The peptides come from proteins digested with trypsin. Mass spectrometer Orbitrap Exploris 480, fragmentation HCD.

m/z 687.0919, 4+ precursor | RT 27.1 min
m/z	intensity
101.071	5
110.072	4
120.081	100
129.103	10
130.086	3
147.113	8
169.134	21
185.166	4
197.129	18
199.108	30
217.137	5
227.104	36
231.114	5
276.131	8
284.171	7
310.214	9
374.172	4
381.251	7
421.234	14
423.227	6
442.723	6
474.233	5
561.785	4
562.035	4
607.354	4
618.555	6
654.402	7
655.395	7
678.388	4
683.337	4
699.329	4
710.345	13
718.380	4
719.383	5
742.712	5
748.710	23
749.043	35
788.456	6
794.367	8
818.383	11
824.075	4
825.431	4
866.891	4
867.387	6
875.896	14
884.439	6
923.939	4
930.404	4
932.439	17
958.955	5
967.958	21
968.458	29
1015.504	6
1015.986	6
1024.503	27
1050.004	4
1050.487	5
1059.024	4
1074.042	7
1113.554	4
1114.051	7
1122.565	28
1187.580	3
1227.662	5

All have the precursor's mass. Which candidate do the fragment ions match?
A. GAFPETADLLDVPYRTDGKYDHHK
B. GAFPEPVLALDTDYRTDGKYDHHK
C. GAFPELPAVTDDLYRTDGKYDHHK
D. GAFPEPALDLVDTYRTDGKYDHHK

Option: B; peptide: GAFPEPVLALDTDYRTDGKYDHHK.

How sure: 99%
Labelled peaks: 101.071 = a2, 110.072 = H immonium, 120.081 = F immonium, 129.103 = y1-H2O, 130.086 = y1-NH3, 147.113 = y1, 169.134 = int(PV-CO), 197.129 = int(PV), 199.108 = int(PE-CO), 227.104 = int(PE), 276.131 = b3, 284.171 = y2, 310.214 = int(PVL), 374.172 = int(FPE), 381.251 = int(PVLA), 421.234 = y3, 423.227 = int(PEPV), 442.723 = y7²⁺, 683.337 = y17³⁺, 699.329 = y5, 710.345 = y11²⁺, 748.710 = y19³⁺, 749.043 = y19³⁺ isotope, 818.383 = y13²⁺, 824.075 = y21³⁺, 866.891 = y14-H2O²⁺, 867.387 = y14-NH3²⁺, 875.896 = y14²⁺, 884.439 = y7, 923.939 = y15-NH3²⁺, 932.439 = y15²⁺, 958.955 = y16-H2O²⁺, 967.958 = y16²⁺, 968.458 = y16²⁺ isotope, 1015.504 = b19-NH3²⁺, 1015.986 = y17-NH3²⁺, 1024.503 = y17²⁺, 1074.042 = y18²⁺, 1113.554 = y19-H2O²⁺, 1114.051 = y19-NH3²⁺, 1122.565 = y19²⁺